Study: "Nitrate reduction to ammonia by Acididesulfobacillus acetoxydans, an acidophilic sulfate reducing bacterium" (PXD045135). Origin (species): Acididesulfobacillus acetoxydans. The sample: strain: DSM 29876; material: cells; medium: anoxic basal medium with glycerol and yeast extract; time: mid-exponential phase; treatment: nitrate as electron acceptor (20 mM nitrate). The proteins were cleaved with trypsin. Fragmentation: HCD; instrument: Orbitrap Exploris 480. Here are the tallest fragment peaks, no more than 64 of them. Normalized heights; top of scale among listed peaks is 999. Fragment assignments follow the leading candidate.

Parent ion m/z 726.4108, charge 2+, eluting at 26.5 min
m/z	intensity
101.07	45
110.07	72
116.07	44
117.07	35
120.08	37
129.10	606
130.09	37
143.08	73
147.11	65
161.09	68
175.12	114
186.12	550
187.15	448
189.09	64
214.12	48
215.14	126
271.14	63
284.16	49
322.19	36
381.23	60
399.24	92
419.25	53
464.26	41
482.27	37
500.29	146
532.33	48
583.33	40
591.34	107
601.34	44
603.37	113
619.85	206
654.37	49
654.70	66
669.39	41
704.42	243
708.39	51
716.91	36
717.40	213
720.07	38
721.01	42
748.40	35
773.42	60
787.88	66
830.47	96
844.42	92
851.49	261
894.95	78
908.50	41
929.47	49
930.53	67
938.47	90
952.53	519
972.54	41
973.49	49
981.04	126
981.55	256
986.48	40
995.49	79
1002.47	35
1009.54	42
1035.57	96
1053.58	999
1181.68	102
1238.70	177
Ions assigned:
y1+ +R: 175.12
y3+ +ML: 419.25
y4+ +L: 532.33
y5+ +A: 603.37
y6+ +T: 704.42
y7+ +F: 851.49
y8+ +T: 952.53
y9+ +T: 1053.58
y10+ +K: 1181.68
y10++: 591.34
y11+ +G: 1238.70
y11++: 619.85
y12++ +V: 669.39
b3+ +GGV: 214.12
b4+ +G: 271.14
b5+ +K: 399.24
b6+ +T: 500.29
b7+ +T: 601.34
b8+ +F: 748.40
y9-H2O+: 1035.57
b5-H2O+: 381.23
b6-H2O+: 482.27
b7-H2O+: 583.33
a3+: 186.12
prec-H2O++: 717.40
F immonium: 120.08
Top hit: GGVGKTTFTALMLR
Probability: 99%
Modifications: none | Elemental formula: C64H110N18O18S | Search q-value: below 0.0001 | Taxon: Acididesulfobacillus acetoxydans | Neutral mass: 1450.807 Da | Order not shown by the fragments: M12-L13